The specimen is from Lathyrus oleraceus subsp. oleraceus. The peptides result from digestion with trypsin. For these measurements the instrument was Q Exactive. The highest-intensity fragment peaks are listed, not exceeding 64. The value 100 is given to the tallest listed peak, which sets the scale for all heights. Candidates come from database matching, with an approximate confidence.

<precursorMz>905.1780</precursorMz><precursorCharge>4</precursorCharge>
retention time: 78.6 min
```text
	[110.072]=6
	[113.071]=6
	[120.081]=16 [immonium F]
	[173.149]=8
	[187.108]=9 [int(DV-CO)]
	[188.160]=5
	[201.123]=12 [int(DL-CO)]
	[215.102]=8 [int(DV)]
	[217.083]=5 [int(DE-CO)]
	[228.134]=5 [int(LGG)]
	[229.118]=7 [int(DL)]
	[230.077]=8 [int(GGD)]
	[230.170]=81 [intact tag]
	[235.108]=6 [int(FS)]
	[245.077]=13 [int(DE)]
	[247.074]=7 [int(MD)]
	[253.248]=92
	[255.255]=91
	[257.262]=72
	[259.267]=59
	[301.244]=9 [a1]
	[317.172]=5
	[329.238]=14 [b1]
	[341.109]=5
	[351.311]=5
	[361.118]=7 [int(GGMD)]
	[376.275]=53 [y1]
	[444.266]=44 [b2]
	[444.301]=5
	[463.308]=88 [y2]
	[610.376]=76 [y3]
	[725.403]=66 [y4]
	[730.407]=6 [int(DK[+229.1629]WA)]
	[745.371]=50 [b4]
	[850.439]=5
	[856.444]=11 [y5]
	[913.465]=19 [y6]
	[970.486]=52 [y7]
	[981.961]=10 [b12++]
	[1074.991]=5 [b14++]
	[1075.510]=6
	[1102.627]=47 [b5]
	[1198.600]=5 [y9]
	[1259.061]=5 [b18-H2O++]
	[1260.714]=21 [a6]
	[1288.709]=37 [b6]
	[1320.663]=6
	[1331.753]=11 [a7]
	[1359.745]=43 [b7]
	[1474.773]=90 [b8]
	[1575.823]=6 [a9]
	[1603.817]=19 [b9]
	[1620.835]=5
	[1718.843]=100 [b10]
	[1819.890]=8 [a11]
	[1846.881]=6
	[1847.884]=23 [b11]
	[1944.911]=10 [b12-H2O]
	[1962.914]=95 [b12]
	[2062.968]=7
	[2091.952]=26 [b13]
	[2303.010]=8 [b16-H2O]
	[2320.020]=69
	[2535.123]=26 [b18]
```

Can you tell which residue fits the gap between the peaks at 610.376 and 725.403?
The gap amounts to 115.027; the matching residue is aspartate (D) at residue mass 115.027.

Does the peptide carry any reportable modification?
Yes. Modification(s): a TMT 6/10/11-plex tag on the N-terminus, a TMT 6/10/11-plex tag on K5 and a TMT 6/10/11-plex tag on K26.

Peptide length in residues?
26 residues long.

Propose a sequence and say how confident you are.
[+229.1629]-VDWDK[+229.1629]WADEDEDEGGDVDLGGMDFSK[+229.1629]
Confidence: 0.99
Could also be: none close